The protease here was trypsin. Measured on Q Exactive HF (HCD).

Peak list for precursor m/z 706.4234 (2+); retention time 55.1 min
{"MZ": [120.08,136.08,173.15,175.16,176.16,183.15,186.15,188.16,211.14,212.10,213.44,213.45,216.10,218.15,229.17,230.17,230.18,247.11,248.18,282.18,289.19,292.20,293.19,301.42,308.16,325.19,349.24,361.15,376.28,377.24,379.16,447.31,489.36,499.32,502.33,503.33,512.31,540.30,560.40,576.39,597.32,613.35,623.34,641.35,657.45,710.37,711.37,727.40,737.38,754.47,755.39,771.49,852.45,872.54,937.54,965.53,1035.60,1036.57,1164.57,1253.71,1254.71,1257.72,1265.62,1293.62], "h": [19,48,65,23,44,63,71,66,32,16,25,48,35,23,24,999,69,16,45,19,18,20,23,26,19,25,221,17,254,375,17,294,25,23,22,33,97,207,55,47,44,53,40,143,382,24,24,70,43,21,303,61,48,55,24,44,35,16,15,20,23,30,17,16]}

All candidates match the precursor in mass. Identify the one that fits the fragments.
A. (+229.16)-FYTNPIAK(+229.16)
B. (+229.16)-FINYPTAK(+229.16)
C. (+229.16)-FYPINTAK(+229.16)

The answer is A, (+229.16)-FYTNPIAK(+229.16).

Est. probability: 99%
Ion assignments:
120.08,F immonium
136.08,Y immonium
183.15,PI-28 internal
211.14,PI internal
212.10,NP internal
216.10,TN internal
230.17,whole tag
282.18,PIA internal
325.19,NPI internal
349.24,a1
361.15,YTN-18 internal
376.28,y1
377.24,b1
379.16,YTN internal
447.31,y2
512.31,a2
540.30,b2
560.40,y3
613.35,a3
623.34,b3-18
641.35,b3
657.45,y4
727.40,a4
737.38,b4-18
754.47,y5-17
755.39,b4
771.49,y5
852.45,b5
872.54,y6
937.54,a6
965.53,b6
1035.60,y7
1036.57,b7